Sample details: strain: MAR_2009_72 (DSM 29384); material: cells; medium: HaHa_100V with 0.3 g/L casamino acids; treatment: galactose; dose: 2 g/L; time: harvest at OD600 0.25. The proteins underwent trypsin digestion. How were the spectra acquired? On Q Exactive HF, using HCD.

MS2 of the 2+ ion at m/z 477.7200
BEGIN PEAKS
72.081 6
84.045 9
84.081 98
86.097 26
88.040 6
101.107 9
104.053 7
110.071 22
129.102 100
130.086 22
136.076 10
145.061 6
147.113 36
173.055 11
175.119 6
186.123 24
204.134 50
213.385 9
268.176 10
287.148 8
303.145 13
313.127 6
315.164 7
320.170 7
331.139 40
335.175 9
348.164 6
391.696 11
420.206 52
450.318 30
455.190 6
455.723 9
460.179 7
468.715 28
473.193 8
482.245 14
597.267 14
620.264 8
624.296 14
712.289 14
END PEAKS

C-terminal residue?
K, that is, lysine.

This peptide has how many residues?
It has 9 residues.

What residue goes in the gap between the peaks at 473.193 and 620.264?
Delta = 147.071; match: phenylalanine (F) (residue mass 147.068).

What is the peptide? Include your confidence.
DGGKDFMGK [very strong]

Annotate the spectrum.
* 84.081 = immonium K-NH3
* 88.040 = a1
* 101.107 = immonium K
* 104.053 = immonium M
* 129.102 = y1-H2O
* 130.086 = y1-NH3
* 145.061 = a2
* 147.113 = y1
* 173.055 = b2
* 186.123 = y2-H2O
* 204.134 = y2
* 335.175 = y3
* 391.696 = y7^2+
* 420.206 = y8^2+
* 455.190 = b5-H2O
* 468.715 = prec-H2O^2+
* 473.193 = b5
* 482.245 = y4
* 597.267 = y5
* 620.264 = b6